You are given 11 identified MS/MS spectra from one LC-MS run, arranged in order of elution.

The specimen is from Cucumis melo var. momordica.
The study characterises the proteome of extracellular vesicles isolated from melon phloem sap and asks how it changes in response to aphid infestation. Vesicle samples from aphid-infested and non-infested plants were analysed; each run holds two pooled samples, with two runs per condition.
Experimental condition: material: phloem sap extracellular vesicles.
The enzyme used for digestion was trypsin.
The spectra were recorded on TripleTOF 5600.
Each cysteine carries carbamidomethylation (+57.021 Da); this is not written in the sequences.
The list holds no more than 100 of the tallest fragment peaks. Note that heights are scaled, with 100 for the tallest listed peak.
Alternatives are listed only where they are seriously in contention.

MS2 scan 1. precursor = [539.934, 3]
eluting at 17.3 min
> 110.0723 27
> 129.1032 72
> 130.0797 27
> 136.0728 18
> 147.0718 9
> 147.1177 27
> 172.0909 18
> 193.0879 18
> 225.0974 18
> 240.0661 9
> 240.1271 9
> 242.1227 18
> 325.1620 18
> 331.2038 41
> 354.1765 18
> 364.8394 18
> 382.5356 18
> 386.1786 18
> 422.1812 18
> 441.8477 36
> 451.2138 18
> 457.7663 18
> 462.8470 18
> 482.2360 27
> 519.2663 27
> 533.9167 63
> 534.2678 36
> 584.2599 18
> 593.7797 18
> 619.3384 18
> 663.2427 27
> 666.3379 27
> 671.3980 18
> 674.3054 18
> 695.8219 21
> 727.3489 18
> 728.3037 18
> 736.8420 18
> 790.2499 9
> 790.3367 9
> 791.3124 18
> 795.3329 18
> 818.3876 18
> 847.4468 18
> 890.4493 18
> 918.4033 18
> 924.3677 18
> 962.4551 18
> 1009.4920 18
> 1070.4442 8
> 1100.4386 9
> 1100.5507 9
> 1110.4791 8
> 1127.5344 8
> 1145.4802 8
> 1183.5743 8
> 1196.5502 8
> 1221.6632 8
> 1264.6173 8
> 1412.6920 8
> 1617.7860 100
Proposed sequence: [-17.0265]-QLEVHKEDHSTPSK
Certainty: 0.90
Molecular formula: C69H108N20O25 | Intensity explained: 30% | Bond coverage: 5 of 13 | Species: Cucumis melo | Residues the ladder does not order: Q1-E3, V4-E7, H9-S10, P12-K14
Peak identities: y3 = 331.2038 | y7++ = 386.1786 | y11 = 1264.6173 | b7 = 847.4468 | b8 = 962.4551 | b10++ = 593.7797 | y1-H2O = 129.1032 | b13-H2O++ = 727.3489 | prec-NH3+++ = 534.2678 | prec = 1617.7860 | H immonium = 110.0723

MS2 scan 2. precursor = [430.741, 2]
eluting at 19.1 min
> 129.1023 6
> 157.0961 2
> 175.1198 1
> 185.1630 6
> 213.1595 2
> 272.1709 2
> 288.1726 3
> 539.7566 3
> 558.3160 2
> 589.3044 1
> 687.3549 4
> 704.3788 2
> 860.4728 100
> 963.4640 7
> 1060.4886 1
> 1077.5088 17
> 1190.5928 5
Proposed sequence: GVEFRPR
Certainty: 0.90
Molecular formula: C38H61N13O10 | Intensity explained: 75% | Bond coverage: 4 of 6 | Species: Cucumis melo | Residues the ladder does not order: G1-V2, F4-R5
Peak identities: y1 = 175.1198 | y2 = 272.1709 | y4++ = 288.1726 | y5 = 704.3788 | b2 = 157.0961 | b5 = 589.3044 | y4-NH3 = 558.3160 | y5-NH3 = 687.3549 | a2 = 129.1023 | prec = 860.4728

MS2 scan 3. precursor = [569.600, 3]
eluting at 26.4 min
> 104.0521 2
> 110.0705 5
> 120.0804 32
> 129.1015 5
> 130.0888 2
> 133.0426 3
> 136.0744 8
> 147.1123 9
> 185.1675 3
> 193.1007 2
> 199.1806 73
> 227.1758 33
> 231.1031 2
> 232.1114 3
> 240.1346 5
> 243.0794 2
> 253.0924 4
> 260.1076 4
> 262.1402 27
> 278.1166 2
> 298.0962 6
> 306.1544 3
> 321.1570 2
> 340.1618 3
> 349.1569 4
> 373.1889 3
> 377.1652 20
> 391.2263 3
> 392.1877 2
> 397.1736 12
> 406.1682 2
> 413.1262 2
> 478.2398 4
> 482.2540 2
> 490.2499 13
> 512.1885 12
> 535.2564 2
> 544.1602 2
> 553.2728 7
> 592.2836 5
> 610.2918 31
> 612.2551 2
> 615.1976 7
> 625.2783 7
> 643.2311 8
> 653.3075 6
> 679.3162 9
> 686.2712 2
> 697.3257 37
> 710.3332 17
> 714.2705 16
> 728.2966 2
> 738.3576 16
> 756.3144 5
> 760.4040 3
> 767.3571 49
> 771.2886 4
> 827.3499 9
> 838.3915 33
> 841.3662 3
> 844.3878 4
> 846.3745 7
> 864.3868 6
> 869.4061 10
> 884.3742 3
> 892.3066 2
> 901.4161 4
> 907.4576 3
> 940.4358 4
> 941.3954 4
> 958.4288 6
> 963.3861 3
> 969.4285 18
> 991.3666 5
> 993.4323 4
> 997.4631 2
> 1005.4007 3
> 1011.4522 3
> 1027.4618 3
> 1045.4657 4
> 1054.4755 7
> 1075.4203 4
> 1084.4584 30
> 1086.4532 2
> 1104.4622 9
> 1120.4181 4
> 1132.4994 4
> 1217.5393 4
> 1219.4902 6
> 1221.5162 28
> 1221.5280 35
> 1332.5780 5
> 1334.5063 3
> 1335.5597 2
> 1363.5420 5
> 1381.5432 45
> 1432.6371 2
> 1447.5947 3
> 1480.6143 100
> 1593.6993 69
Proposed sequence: ILVCHDMAGGYIDDK
Certainty: 0.99
Molecular formula: C73H115N19O24S2 | Intensity explained: 63% | Bond coverage: 14 of 14 | Species: Cucumis melo | Residues the ladder does not order: none
Peak identities: y1 = 147.1123 | y2 = 262.1402 | y3 = 377.1652 | y4 = 490.2499 | y5 = 653.3075 | y6 = 710.3332 | y7 = 767.3571 | y8 = 838.3915 | y9 = 969.4285 | y10 = 1084.4584 | y11 = 1221.5162 | y12 = 1381.5432 | y13 = 1480.6143 | y14 = 1593.6993 | b2 = 227.1758 | b6 = 738.3576 | b7 = 869.4061 | b8 = 940.4358 | b9 = 997.4631 | b10 = 1054.4755 | b11 = 1217.5393 | y1-H2O = 129.1015 | y12-H2O = 1363.5420 | a2 = 199.1806 | internal VC-CO = 232.1114 | internal HD = 253.0924 | internal VC = 260.1076 | internal CH = 298.0962 | internal LVC = 373.1889 | internal VCHD = 512.1885 | internal CHDM = 544.1602 | M immonium = 104.0521 | H immonium = 110.0705 | C(cam) immonium = 133.0426 | Y immonium = 136.0744

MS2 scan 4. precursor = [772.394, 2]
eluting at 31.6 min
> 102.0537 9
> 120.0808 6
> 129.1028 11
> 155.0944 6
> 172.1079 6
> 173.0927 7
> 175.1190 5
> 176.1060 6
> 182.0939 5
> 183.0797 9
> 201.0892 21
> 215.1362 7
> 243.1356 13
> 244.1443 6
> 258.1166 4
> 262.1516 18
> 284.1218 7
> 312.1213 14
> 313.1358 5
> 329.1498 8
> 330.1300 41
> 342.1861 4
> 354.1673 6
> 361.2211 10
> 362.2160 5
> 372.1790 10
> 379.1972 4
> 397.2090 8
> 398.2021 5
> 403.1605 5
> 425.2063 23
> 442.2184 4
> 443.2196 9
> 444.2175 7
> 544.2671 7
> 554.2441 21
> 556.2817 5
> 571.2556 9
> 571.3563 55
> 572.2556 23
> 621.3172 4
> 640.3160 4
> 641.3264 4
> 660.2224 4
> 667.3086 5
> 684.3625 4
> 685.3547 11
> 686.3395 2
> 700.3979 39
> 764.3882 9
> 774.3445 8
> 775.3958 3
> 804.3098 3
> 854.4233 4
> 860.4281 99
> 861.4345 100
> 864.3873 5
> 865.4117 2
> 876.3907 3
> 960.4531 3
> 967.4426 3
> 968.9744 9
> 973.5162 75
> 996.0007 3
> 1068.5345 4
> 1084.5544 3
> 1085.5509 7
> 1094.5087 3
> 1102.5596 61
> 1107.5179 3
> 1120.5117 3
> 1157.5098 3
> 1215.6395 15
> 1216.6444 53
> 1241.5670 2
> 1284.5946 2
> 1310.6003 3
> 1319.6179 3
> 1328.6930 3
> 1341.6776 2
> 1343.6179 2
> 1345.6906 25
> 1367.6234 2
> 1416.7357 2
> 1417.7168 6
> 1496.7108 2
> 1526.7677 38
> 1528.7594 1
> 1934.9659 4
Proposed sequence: QAELEICEPIVSR
Certainty: 0.99
Molecular formula: C65H110N18O23S | Intensity explained: 59% | Bond coverage: 9 of 12 | Species: Cucumis melo | Residues the ladder does not order: Q1-E3, P9-I10
Peak identities: y1 = 175.1190 | y2 = 262.1516 | y3 = 361.2211 | y5 = 571.3563 | y6 = 700.3979 | y7 = 860.4281 | y8 = 973.5162 | y9 = 1102.5596 | y10 = 1215.6395 | b3 = 329.1498 | b6 = 684.3625 | y2-H2O = 244.1443 | y6-NH3++ = 342.1861 | y9-H2O = 1084.5544 | b2-H2O = 182.0939 | b2-NH3 = 183.0797 | b3-NH3 = 312.1213 | b4-NH3 = 425.2063 | b5-NH3 = 554.2441 | a2 = 172.1079 | internal AE-CO = 173.0927 | internal AE = 201.0892 | internal EL = 243.1356 | internal ELE-H2O = 354.1673 | internal ELE = 372.1790 | E immonium = 102.0537 | y7 13C = 861.4345

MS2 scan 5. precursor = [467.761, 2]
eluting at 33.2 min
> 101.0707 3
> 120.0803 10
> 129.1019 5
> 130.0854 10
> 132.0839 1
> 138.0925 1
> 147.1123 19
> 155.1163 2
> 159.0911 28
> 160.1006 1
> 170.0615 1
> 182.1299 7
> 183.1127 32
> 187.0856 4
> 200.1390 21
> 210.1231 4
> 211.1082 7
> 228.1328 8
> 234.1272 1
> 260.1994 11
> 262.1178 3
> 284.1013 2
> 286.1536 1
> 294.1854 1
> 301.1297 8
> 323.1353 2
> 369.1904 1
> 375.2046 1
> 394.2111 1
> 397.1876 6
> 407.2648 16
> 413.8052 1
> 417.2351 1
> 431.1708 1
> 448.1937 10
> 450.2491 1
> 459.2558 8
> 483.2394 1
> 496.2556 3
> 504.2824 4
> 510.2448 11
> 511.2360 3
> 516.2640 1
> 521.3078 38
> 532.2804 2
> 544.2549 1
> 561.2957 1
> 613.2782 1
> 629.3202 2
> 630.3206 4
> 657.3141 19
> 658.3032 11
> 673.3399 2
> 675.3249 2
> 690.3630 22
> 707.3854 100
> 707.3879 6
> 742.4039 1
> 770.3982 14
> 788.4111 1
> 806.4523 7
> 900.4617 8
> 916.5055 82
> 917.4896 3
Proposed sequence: QVWNFIK
Certainty: 0.99
Molecular formula: C46H67N11O10 | Intensity explained: 52% | Bond coverage: 6 of 6 | Species: Cucumis melo | Residues the ladder does not order: none
Peak identities: y1 = 147.1123 | y2 = 260.1994 | y3 = 407.2648 | y4 = 521.3078 | y5 = 707.3879 | y6 = 806.4523 | b2 = 228.1328 | b5 = 675.3249 | b6 = 788.4111 | y1-H2O = 129.1019 | y1-NH3 = 130.0854 | y4-NH3 = 504.2824 | y5-NH3 = 690.3630 | b2-H2O = 210.1231 | b2-NH3 = 211.1082 | b3-NH3 = 397.1876 | b4-H2O = 510.2448 | b4-NH3 = 511.2360 | b5-H2O = 657.3141 | b5-NH3 = 658.3032 | b6-H2O = 770.3982 | a1 = 101.0707 | a2 = 200.1390 | prec-NH3++ = 459.2558 | internal NF = 262.1178 | internal VW = 286.1536 | internal WN = 301.1297 | internal NFI = 375.2046 | F immonium = 120.0803 | W immonium = 159.0911

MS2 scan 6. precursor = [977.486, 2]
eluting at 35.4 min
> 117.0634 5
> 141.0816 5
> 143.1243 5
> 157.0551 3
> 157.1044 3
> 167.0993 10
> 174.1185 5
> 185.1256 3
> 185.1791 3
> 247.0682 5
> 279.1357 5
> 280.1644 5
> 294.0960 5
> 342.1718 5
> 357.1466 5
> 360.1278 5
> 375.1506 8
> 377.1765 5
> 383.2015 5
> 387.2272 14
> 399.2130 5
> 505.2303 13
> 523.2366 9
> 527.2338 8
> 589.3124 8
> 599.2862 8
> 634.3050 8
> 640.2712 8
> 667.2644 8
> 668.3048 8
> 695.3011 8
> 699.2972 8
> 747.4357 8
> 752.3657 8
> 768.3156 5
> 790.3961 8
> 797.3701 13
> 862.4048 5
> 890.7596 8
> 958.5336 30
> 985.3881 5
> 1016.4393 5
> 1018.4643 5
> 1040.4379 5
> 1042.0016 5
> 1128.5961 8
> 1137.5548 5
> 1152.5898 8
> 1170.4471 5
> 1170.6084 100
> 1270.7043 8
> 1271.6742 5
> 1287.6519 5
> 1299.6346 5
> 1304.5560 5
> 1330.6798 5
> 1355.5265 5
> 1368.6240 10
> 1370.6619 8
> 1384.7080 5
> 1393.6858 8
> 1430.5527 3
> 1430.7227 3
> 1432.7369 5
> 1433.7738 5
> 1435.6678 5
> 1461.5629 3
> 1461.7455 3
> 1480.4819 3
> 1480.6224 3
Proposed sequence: SASEFYVPDPNPIYINK
Certainty: 0.90
Molecular formula: C91H132N20O28 | Intensity explained: 34% | Bond coverage: 6 of 16 | Species: Cucumis melo | Residues the ladder does not order: S1-E4, Y6-V7, P8-D9, P10-N11, I13-K17
Peak identities: y6 = 747.4357 | y8 = 958.5336 | y10 = 1170.6084 | y12 = 1432.7369 | y13++ = 790.3961 | b4 = 375.1506 | b12 = 1304.5560 | y10-H2O = 1152.5898 | b4-H2O = 357.1466 | b6-H2O = 667.2644

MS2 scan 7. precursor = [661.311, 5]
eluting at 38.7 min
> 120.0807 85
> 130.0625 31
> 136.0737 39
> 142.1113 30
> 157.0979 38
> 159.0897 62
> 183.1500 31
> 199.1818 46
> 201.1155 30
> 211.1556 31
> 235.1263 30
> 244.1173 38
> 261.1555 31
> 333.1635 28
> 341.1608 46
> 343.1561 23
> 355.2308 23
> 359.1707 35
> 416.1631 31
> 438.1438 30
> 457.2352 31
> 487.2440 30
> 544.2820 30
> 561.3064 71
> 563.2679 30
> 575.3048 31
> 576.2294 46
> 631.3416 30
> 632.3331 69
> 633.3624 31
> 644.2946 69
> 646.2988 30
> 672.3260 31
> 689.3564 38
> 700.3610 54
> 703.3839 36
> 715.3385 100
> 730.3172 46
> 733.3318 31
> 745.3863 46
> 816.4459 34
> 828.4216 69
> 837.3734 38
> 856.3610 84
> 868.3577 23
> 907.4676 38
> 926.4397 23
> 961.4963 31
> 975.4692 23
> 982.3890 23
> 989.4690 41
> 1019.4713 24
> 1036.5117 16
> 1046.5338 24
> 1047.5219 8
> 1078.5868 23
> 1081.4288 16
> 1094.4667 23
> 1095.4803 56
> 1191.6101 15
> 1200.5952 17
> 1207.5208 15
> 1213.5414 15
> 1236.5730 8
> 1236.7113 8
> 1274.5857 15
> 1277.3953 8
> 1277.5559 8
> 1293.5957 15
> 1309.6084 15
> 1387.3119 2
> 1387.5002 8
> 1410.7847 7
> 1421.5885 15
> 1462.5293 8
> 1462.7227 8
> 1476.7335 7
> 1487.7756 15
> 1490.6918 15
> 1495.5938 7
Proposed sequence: RDDVSAAIFAPGWVYESEQETDFQTAQNK
Certainty: 0.90
Molecular formula: C145H212N38O51 | Intensity explained: 32% | Bond coverage: 9 of 28 | Species: Cucumis melo | Residues the ladder does not order: R1-A6, F9-A10, P11-G12, W13-E18, Q19-F23, T25-Q27, N28-K29
Peak identities: y2 = 261.1555 | y5 = 561.3064 | y6 = 689.3564 | y11 = 1309.6084 | b6 = 644.2946 | b7 = 715.3385 | b8 = 828.4216 | b10 = 1046.5338 | b12 = 1200.5952 | y5-NH3 = 544.2820 | y6-NH3 = 672.3260 | y11-H2O++ = 646.2988 | a3 = 359.1707 | internal PGW = 341.1608 | F immonium = 120.0807 | Y immonium = 136.0737 | W immonium = 159.0897

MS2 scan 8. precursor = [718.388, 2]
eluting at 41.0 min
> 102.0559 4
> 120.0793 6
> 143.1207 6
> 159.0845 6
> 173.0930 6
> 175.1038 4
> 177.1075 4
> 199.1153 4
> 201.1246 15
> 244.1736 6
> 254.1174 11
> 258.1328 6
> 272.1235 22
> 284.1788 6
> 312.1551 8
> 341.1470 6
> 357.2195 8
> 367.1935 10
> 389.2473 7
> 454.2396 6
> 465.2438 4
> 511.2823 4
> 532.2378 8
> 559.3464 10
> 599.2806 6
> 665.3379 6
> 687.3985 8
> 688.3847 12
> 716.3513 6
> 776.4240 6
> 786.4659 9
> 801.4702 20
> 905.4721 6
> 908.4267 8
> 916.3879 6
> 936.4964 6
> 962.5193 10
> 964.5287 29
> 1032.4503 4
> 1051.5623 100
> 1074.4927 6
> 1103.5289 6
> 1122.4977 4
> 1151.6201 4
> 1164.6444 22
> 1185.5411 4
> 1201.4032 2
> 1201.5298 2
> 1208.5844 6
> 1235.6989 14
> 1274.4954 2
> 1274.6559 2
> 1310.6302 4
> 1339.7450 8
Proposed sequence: EAAISYLEGIIEK
Certainty: 0.99
Molecular formula: C65H106N14O22 | Intensity explained: 53% | Bond coverage: 7 of 12 | Residues the ladder does not order: E1-A2, G9-K13
Peak identities: y5 = 559.3464 | y6 = 688.3847 | y7 = 801.4702 | y8 = 964.5287 | y9 = 1051.5623 | y10 = 1164.6444 | y11 = 1235.6989 | b3 = 272.1235 | b4-H2O = 367.1935 | a1 = 102.0559 | a2 = 173.0930 | internal IS = 201.1246

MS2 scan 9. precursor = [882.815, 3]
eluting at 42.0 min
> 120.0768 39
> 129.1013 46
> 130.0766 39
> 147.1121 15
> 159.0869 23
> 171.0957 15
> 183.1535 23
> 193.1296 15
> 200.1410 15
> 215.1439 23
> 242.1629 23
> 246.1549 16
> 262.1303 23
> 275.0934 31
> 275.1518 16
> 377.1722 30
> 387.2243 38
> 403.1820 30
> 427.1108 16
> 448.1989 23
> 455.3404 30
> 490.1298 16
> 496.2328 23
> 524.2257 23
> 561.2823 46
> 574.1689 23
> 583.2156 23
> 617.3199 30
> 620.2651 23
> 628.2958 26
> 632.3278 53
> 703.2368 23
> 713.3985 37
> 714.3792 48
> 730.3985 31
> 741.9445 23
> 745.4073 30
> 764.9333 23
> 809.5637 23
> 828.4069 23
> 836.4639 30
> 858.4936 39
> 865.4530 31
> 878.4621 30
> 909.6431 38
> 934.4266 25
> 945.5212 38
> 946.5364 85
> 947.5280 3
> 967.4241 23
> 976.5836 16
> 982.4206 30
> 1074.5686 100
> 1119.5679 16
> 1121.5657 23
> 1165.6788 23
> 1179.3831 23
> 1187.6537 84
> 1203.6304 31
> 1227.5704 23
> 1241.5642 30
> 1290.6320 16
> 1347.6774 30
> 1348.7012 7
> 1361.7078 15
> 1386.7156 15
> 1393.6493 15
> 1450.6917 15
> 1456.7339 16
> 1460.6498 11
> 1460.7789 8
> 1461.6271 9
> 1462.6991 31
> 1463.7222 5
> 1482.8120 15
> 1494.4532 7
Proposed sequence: KLLVNKLVYNNCLESILALADDK
Certainty: 0.90
Molecular formula: C118H200N30O36S | Intensity explained: 29% | Bond coverage: 12 of 22 | Species: Cucumis melo | Residues the ladder does not order: K1-L7, V8-N11
Peak identities: y1 = 147.1121 | y3 = 377.1722 | y4 = 448.1989 | y5 = 561.2823 | y6 = 632.3278 | y7 = 745.4073 | y8 = 858.4936 | y9 = 945.5212 | y10 = 1074.5686 | y11 = 1187.6537 | y12 = 1347.6774 | b7 = 809.5637 | b12++ = 730.3985 | y1-H2O = 129.1013

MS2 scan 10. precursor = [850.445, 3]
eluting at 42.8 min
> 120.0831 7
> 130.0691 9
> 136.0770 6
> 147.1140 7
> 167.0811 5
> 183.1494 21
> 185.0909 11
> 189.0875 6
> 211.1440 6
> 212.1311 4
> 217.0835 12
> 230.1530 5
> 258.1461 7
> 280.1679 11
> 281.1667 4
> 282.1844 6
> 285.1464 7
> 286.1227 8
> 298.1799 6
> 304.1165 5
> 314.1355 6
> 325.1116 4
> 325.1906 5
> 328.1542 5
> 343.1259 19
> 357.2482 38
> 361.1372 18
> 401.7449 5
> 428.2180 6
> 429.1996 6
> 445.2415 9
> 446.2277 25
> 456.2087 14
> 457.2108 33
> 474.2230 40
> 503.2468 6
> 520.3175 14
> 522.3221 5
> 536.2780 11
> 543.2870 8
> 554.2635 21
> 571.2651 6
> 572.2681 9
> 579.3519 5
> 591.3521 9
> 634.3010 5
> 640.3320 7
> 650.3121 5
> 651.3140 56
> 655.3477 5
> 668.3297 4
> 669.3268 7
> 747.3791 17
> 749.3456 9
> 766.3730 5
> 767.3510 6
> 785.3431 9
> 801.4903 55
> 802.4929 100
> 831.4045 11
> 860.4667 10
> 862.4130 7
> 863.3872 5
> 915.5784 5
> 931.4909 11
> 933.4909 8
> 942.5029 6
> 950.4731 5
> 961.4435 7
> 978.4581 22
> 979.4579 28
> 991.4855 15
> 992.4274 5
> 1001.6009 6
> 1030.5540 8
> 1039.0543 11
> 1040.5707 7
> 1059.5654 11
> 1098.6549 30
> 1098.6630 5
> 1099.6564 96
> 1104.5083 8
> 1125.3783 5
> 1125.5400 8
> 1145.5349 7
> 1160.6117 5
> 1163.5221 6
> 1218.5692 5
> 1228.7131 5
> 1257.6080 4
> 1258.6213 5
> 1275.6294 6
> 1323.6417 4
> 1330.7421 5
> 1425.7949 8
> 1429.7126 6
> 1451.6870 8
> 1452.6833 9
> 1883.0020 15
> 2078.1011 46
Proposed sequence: SESGLPPPPFDPTEPSIPIAYPIK
Certainty: 0.99
Molecular formula: C120H181N25O36 | Intensity explained: 44% | Bond coverage: 14 of 23 | Species: Cucumis melo | Residues the ladder does not order: S1-E2, P8-D11, P12-E14, S16-I17, P18-I19, P22-I23
Peak identities: y1 = 147.1140 | y3 = 357.2482 | y4 = 520.3175 | y5 = 591.3521 | y7 = 801.4903 | y9 = 1001.6009 | y10 = 1098.6549 | y13 = 1425.7949 | b2 = 217.0835 | b3 = 304.1165 | b4 = 361.1372 | b5 = 474.2230 | b6 = 571.2651 | b7 = 668.3297 | b14 = 1451.6870 | b4-H2O = 343.1259 | b5-H2O = 456.2087 | b7-H2O = 650.3121 | b8-H2O = 747.3791 | b10-H2O = 991.4855 | a2 = 189.0875 | a5 = 446.2277 | a7 = 640.3320 | internal SGL = 258.1461 | internal PSI-H2O = 280.1679 | internal PIA = 282.1844 | internal PSI = 298.1799 | internal DPT = 314.1355 | internal PTE = 328.1542 | internal PPFD = 457.2108 | internal PPPFD = 554.2635 | internal PSIPIA = 579.3519 | internal PPPPFD = 651.3140 | F immonium = 120.0831 | Y immonium = 136.0770 | b14 13C = 1452.6833

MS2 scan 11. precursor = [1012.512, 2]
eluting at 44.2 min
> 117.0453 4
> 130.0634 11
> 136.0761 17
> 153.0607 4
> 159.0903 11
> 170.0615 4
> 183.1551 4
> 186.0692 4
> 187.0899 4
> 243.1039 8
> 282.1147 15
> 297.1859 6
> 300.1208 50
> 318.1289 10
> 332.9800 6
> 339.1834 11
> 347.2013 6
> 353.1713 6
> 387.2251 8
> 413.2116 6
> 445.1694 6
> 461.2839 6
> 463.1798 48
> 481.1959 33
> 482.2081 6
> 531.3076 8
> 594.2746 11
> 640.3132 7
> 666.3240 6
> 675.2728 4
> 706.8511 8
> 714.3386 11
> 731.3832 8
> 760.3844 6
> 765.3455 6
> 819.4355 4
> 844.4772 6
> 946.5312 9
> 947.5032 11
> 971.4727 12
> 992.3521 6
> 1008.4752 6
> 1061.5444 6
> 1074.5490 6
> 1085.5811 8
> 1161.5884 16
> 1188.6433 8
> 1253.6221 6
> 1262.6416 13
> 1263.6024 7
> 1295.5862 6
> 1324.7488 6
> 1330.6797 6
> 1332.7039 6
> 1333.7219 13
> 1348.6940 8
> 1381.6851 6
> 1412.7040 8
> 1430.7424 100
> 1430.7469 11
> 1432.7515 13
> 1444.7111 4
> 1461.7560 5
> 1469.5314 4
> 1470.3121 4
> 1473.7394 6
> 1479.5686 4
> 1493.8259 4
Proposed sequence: [+42.0106]-STSYLPATTESIAEALEAK
Certainty: 0.90
Molecular formula: C88H142N20O34 | Intensity explained: 46% | Bond coverage: 8 of 18 | Species: Cucumis melo | Residues the ladder does not order: S1-S3, P6-A7, T9-S11, A13-E14, A15-K19
Peak identities: y5 = 531.3076 | y7 = 731.3832 | y8 = 844.4772 | y11 = 1161.5884 | y12 = 1262.6416 | y14 = 1430.7424 | b3 = 318.1289 | b4 = 481.1959 | b5 = 594.2746 | y14-H2O = 1412.7040 | b3-H2O = 300.1208 | b4-H2O = 463.1798 | Y immonium = 136.0761